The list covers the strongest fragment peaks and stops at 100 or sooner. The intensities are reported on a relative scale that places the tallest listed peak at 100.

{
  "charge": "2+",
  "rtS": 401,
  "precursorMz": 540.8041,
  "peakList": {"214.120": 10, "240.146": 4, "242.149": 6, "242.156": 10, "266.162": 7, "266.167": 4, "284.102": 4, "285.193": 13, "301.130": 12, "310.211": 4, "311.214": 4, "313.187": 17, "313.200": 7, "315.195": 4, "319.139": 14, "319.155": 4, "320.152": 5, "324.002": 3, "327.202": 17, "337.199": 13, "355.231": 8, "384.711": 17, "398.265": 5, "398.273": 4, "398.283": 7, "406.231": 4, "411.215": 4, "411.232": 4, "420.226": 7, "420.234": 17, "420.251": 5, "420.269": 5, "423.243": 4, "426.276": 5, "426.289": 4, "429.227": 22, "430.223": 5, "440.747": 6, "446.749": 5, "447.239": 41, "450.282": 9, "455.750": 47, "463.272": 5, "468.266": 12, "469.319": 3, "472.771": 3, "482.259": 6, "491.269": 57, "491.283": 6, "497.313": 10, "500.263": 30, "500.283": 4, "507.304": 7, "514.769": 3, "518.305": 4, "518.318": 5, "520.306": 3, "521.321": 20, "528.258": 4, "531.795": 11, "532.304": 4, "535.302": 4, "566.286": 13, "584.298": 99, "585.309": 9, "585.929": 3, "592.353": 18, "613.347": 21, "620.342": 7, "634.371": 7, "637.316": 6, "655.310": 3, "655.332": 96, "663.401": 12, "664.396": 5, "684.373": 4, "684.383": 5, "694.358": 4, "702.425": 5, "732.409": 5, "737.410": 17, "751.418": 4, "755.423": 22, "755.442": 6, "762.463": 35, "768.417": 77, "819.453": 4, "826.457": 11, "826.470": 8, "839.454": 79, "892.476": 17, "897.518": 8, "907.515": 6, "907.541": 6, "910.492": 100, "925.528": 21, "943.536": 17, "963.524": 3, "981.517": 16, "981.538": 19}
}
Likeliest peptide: VAAALAHKYH (99%)
Theoretical neutral mass: 1079.5876 Da; Precursor mass error: +5.6 ppm; Explained intensity: 66%; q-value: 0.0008; Residues whose order the peaks leave open: none
Explained peaks:
| m/z | ion |
|---|---|
| 319.139 | y2 |
| 447.239 | y3 |
| 584.298 | y4 |
| 655.332 | y5 |
| 768.417 | y6 |
| 384.711 | y6²⁺ |
| 839.454 | y7 |
| 420.226 | y7²⁺ |
| 910.492 | y8 |
| 455.750 | y8²⁺ |
| 981.517 | y9 |
| 491.269 | y9²⁺ |
| 242.149 | b3 |
| 313.187 | b4 |
| 426.276 | b5 |
| 497.313 | b6 |
| 634.371 | b7 |
| 762.463 | b8 |
| 925.528 | b9 |
| 463.272 | b9²⁺ |
| 301.130 | y2-H2O |
| 429.227 | y3-H2O |
| 566.286 | y4-H2O |
| 907.515 | b9-H2O |
| 285.193 | a4 |
| 531.795 | parent-H2O²⁺ |
| 214.120 | internal AAA |
| 266.162 | internal HK |
| 327.202 | internal AAAL |
| 337.199 | internal AHK |
| 450.282 | internal LAHK |
| 500.263 | internal AHKY |

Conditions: This one is from Mus musculus. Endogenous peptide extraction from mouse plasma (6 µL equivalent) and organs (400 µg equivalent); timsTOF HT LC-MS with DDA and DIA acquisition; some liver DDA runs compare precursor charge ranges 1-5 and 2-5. Experimental condition: material: liver; extract: endogenous peptide extract. Protease: none. Acquisition was done on timsTOF HT.